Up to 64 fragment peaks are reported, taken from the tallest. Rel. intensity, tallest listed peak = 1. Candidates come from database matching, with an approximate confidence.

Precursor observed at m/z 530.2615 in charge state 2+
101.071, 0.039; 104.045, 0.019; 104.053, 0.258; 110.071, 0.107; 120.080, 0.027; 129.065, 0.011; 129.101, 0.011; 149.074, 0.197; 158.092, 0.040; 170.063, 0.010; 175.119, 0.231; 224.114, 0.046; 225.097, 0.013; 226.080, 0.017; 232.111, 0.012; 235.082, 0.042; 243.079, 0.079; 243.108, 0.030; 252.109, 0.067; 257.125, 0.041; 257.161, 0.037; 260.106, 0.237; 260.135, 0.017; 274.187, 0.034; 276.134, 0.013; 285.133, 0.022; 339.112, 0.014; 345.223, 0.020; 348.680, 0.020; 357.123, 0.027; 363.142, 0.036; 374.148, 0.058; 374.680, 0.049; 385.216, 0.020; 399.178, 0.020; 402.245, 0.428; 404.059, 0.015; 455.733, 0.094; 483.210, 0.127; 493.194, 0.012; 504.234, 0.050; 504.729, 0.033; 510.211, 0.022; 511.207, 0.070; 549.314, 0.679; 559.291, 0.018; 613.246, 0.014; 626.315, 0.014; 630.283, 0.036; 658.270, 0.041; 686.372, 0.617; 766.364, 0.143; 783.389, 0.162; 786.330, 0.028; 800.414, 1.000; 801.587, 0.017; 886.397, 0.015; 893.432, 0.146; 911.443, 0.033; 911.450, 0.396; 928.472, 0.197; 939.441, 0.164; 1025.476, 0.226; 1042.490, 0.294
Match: MQNHFGAVR (prob. 99%)
PTMs: none; Formula: C45H70N16O12S; Calculated monoisotopic mass: 1058.5080 Da; Explained intensity: 75%; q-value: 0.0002; Residues the ladder does not order: none
Assignments:
101.07  imm(Q)
104.05  imm(M)
110.07  imm(H)
120.08  imm(F)
129.07  GA internal
158.09  y1-NH3
175.12  y1
224.11  NH-CO internal
232.11  a2
243.08  b2-NH3
243.11  QN internal
252.11  NH internal
257.16  y2-NH3
260.11  b2
274.19  y2
276.13  FGA internal
285.13  HF internal
345.22  y3
357.12  b3-NH3
374.15  b3
385.22  y4-NH3
399.18  NHF internal
402.25  y4
483.21  a4
493.19  b4-H2O
511.21  b4
549.31  y5
630.28  a5
658.27  b5
686.37  y6
783.39  y7-NH3
786.33  b7
800.41  y7
911.45  y8-NH3
928.47  y8

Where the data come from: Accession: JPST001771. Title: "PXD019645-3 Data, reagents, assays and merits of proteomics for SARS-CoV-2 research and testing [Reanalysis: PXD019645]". Proteins were digested with trypsin. Spectra were acquired on Orbitrap Fusion Lumos.